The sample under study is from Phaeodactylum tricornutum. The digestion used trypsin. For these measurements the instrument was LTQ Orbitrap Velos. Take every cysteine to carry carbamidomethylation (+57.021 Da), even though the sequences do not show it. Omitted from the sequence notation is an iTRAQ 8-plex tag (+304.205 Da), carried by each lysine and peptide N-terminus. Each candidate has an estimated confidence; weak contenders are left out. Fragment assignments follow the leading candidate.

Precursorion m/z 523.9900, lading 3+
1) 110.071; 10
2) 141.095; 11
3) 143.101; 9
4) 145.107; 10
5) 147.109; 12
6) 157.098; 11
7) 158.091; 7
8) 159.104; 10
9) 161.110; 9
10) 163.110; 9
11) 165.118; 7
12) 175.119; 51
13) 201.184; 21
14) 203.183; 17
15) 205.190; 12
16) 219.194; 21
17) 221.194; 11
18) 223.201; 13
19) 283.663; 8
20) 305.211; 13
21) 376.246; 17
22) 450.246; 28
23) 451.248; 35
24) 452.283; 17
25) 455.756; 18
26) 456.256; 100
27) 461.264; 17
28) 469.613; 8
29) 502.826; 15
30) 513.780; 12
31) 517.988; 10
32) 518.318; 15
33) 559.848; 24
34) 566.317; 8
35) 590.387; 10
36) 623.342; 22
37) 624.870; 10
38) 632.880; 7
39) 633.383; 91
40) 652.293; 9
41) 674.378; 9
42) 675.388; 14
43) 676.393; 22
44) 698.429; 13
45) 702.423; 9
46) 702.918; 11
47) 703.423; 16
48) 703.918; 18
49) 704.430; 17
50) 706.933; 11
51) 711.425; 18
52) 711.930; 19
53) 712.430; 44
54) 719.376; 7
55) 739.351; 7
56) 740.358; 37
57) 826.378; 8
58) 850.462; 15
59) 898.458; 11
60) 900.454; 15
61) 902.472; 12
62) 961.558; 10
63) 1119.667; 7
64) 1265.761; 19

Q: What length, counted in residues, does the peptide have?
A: A total of 8 residues.

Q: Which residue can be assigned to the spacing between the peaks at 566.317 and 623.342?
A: The interval measures 57.025 and matches glycine (G), residue mass 57.021.

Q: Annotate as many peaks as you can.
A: 175.12 = y1 +R, 502.83 = y6++, 559.85 = y7++ +N, 452.28 = b1 +F, 566.32 = b2 +N, 623.34 = b3 +G, 850.46 = b5 +LN, 698.43 = b7++ +IK, 158.09 = y1-NH3, 590.39 = y2-NH3, 517.99 = prec-H2O+++, 518.32 = prec-NH3+++, 305.21 = tag ion

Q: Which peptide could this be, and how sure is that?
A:
1. FNGLNIKR [98%]

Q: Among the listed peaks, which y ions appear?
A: y1, y6 and y7.

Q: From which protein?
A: Small ribosomal subunit protein uS13c (rps13, A0T0J8), residues 74 to 81.

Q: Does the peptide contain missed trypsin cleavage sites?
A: It contains 1, located after K7.

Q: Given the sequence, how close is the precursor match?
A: From the calculated m/z, 523.9943, an error of -8.3 ppm follows.